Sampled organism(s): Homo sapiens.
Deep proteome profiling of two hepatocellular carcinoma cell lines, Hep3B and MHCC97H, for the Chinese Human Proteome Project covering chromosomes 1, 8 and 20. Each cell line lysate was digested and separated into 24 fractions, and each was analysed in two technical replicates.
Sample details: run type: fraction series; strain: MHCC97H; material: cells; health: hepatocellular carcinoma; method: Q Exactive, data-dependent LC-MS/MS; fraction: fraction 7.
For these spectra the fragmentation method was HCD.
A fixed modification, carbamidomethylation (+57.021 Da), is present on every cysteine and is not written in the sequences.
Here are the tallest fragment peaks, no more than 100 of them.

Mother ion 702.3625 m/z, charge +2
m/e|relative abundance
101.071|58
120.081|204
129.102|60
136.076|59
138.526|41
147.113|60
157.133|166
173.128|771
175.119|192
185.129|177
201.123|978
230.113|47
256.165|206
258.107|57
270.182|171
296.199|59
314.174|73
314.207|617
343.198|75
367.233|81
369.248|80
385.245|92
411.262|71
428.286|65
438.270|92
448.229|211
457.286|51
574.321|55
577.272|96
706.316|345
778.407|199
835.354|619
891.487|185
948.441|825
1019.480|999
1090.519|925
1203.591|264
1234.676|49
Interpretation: SLLAALEEESWR
Reliability: 99%
Mods: none | Explained intensity: 84% | Bonds covered: 9 of 11 | Protein's organism: Homo sapiens | Precursor neutral mass: 1402.710 Da | Order not fixed by the main ion series: S1-L2, S10-W11
Annotation:
* 175.119 = y(1) +R
* 448.229 = y(3) +SW
* 577.272 = y(4) +E
* 706.316 = y(5) +E
* 835.354 = y(6) +E
* 948.441 = y(7) +L
* 1019.480 = y(8) +A
* 1090.519 = y(9) +A
* 1203.591 = y(10) +L
* 201.123 = b(2) +SL
* 314.207 = b(3) +L
* 385.245 = b(4) +A
* 296.199 = b(3)-H2O
* 367.233 = b(4)-H2O
* 438.270 = b(5)-H2O
* 173.128 = a(2)
* 157.133 = internal-LA-CO
* 185.129 = internal-LA
* 256.165 = internal-LAA
* 314.174 = internal-ALE
* 369.248 = internal-LLAA